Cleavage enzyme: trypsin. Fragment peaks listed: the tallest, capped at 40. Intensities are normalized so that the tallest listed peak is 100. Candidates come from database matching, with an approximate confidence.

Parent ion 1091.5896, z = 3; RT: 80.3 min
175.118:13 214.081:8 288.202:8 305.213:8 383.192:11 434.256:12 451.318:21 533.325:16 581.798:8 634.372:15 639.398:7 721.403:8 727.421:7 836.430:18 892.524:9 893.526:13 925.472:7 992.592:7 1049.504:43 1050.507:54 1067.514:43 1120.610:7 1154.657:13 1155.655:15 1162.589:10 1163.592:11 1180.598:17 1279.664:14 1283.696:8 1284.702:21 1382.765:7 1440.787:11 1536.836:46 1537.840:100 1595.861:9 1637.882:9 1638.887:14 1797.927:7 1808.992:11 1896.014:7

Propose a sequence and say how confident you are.
1) (+304.21)-EVTSDSGSIVVSGLTPGVEYVYTIQVLR (prob. 0.99)

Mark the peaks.
y1: 175.118
y2: 288.202
intact tag: 305.213
int PGVE: 383.192
b1: 434.256
b2: 533.325
b3: 634.372
b4: 721.403
b5: 836.430
y7: 892.524
b8-H2O: 1049.504
b8-H2O isotope: 1050.507
b8: 1067.514
y9: 1154.657
y9 isotope: 1155.655
b9-H2O: 1162.589
b9-H2O isotope: 1163.592
b9: 1180.598
b10: 1279.664
y10: 1283.696
y11: 1382.765
y13: 1536.836
y14: 1637.882
y14 isotope: 1638.887